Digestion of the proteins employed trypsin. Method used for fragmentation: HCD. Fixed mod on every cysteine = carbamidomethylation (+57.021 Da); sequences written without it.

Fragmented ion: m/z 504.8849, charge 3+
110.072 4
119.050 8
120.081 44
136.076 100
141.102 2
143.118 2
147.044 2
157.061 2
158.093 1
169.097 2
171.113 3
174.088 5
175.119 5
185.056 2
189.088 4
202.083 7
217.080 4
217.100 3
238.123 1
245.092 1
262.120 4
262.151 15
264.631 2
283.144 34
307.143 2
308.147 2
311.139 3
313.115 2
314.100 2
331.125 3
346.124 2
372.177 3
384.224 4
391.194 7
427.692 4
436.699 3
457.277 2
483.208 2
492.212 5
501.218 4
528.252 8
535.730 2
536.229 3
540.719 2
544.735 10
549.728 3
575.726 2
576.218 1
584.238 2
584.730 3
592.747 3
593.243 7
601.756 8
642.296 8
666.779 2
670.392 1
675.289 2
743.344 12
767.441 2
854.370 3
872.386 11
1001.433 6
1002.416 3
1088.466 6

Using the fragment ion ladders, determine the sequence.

A precursor at m/z 504.8849 with charge 3+ means a neutral mass of 1511.633 Da.

y ions, from the C-terminus, starting at water plus a proton (19.018):
y1 175.119: +156.101 = R
y2 262.151: +87.032 = S
y3 391.194: +129.043 = E
y4 528.252: +137.058 = H
y5 642.296: +114.044 = N
y6 743.344: +101.048 = T
y7 872.386: +129.042 = E
y8 1001.433: +129.047 = E
y9 1088.466: +87.033 = S
From the last y ion to the intact peptide (MH+): 424.17 = residues left unassigned

These singly charged ions give only part of the sequence: <424.17>SEETNHESR.

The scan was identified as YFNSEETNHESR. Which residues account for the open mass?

YFN accounts for the 424.17 gap (calc. 424.175).
The whole peptide comes to 1511.628 Da, against 1511.633 measured.

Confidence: confident, 99%
Fragment ions:
mz,ion
110.072,Imm-H
120.081,Imm-F
136.076,Imm-Y
158.093,y1-NH3
174.088,internal-NS-CO
175.119,y1
202.083,internal-NS
262.120,internal-FN
262.151,y2
264.631,y4++
283.144,a2
311.139,b2
313.115,internal-NSE-H2O
331.125,internal-NSE
346.124,internal-SEE
372.177,y6++
391.194,y3
427.692,y7-H2O++
436.699,y7++
492.212,y8-H2O++
501.218,y8++
528.252,y4
535.730,y9-H2O++
544.735,y9++
592.747,y10-H2O++
593.243,y10-NH3++
601.756,y10++
642.296,y5
666.779,y11-NH3++
675.289,y11++
743.344,y6
854.370,y7-H2O
872.386,y7
1001.433,y8
1088.466,y9